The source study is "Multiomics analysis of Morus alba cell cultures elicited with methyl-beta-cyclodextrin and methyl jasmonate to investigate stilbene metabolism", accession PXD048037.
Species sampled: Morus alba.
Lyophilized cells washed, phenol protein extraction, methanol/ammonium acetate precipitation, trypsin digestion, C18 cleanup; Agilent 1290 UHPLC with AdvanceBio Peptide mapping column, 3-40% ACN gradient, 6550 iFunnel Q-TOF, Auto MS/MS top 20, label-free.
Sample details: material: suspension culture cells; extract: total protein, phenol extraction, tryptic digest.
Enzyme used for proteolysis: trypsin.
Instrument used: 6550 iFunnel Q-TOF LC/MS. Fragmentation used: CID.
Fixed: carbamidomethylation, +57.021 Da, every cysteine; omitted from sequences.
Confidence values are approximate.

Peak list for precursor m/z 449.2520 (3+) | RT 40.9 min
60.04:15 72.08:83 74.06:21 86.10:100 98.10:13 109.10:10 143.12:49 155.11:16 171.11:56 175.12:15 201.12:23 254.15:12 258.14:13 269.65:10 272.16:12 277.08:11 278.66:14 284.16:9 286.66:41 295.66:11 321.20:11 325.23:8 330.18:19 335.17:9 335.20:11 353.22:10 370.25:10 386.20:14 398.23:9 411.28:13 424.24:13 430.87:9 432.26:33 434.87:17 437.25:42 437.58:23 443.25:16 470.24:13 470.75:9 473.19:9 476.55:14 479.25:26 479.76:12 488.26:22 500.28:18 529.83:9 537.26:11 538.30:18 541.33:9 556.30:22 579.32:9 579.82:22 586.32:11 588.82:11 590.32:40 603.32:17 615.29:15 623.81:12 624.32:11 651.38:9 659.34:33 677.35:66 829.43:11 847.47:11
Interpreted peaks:
immonium L/I 86.10
immonium V 72.08
y7 677.35
b2 171.11
a2 143.12
y6-18^2 286.66
y6 590.32
y7-18 659.34
y4 432.26
y10-18^2 479.25
internal-TV 201.12
b6 556.30
y10^2 488.26
y12-17^2 579.82
immonium T 74.06
y7-18^2 330.18
b6-18 538.30
prec-18^3 443.25
y1 175.12
immonium S 60.04
internal-GLS 258.14
y9^2 424.24
b3 272.16
b3-18 254.15
y9 847.47
b4-18 353.22
b7-18 651.38
y12-18^2 579.32
Suggested sequence: VATVQGLSGTGSLR
Match confidence: 99%
Molecular formula: C56H100N18O20
Theoretical neutral mass: 1344.7361 Da
Matched intensity: 64%
Protein: Aspartate aminotransferase (L484_014455, W9QJN2)
Location: 175-188
Precursor neutral mass: 1344.734 Da